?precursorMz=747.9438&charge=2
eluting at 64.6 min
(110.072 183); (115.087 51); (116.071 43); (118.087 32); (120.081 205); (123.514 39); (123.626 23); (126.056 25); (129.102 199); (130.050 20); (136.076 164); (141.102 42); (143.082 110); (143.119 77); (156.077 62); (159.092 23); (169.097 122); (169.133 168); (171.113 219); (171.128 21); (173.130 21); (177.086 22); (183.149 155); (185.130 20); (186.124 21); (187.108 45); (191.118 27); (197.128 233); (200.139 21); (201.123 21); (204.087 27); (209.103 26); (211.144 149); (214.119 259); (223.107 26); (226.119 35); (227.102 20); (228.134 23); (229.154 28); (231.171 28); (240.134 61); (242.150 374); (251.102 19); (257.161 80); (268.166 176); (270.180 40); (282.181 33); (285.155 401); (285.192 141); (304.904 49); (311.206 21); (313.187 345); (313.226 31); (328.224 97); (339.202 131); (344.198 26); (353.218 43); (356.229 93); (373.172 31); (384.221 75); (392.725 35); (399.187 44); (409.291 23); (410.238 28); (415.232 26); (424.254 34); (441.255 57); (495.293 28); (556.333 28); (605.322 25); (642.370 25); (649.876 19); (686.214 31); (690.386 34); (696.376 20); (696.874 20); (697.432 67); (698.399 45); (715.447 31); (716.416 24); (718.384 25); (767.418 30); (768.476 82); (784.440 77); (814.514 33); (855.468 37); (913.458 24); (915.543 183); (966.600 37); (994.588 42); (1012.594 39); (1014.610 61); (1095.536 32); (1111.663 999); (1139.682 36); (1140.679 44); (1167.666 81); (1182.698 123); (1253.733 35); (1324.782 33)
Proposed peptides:
- VAAAAPVFAARAAPIV, probability 0.99
Modified residues: none
Elemental formula: C70H115N19O17
Precursor mass error: +0.8 ppm
Taxon: Hermetia illucens
Observed mass: 1493.873 Da
Order not shown by the fragments: V1-A2, A10-A13
Fragment annotation:
* 118.09 = y1
* 120.08 = F immonium
* 143.12 = a2
* 171.11 = b2
* 214.12 = int. AAA
* 231.17 = y2
* 240.13 = int. AAP
* 242.15 = b3
* 268.17 = int. APV
* 282.18 = int. API
* 285.16 = int. AAAA
* 285.19 = a4
* 313.19 = b4
* 328.22 = y3
* 339.20 = int. AAPV
* 344.20 = int. PVF
* 353.22 = int. AAPI
* 356.23 = a5
* 384.22 = b5
* 415.23 = int. APVF
* 556.33 = y11^2+
* 642.37 = int. PVFAAR
* 697.43 = y7
* 768.48 = y8
* 915.54 = y9
* 1014.61 = y10
* 1111.66 = y11
* 1167.67 = b13
* 1182.70 = y12
* 1253.73 = y13
* 1324.78 = y14

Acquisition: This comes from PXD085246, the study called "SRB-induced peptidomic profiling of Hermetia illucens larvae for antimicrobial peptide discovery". organism=Hermetia illucens. The study looks for antimicrobial peptides that black soldier fly larvae make when challenged with the sulfate-reducing bacterium Desulfovibrio vulgaris. Fifth-instar larvae injected with D. vulgaris were compared with untreated control larvae by peptidomics, and upregulated peptides were screened as antimicrobial candidates. Recorded for this sample: material: whole larvae; time: fifth-instar larvae, 24 h after challenge; treatment: untreated control; extract: 8 M urea lysate, ultrafiltration filtrate (peptides). Keep in mind that nobody digested this sample with a protease before measuring it. The instrument in this experiment was Q Exactive HF-X; ions were fragmented by HCD.